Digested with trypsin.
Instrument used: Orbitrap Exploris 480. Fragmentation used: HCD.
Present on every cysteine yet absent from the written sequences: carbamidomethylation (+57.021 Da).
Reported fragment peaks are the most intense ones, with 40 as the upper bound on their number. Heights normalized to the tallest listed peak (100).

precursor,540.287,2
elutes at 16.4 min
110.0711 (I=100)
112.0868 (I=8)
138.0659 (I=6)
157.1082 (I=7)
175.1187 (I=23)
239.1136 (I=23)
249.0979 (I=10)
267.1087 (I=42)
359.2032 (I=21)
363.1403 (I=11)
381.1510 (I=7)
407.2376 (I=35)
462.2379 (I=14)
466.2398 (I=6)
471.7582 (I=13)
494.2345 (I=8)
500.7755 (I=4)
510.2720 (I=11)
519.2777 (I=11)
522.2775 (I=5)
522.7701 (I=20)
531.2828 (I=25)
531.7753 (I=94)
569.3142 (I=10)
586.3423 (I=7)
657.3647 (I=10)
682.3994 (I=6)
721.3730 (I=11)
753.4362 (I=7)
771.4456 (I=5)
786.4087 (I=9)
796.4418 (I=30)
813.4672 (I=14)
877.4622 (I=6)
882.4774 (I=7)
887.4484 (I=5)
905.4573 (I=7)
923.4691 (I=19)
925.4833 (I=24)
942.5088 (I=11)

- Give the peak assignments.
  y1 (175.1187), y3 (359.2032), y5 (586.3423), y7 (813.4672), y7++ (407.2376), y8 (942.5088), y8++ (471.7582), b2 (267.1087), b3 (381.1510), b4 (494.2345), b6 (721.3730), b8 (905.4573), y1-H2O (157.1082), y5-NH3 (569.3142), y6-NH3 (682.3994), y7-NH3 (796.4418), y8-NH3 (925.4833), b2-H2O (249.0979), b3-H2O (363.1403), b8-H2O (887.4484), a2 (239.1136), a4 (466.2398), a8 (877.4622), precursor-H2O++ (531.2828), precursor-NH3++ (531.7753), immonium H (110.0711), immonium R-NH3 (112.0868)

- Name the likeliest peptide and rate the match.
  1. HENIARPSR, probability 0.99

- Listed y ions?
  y1, y3, y5, y7 and y8.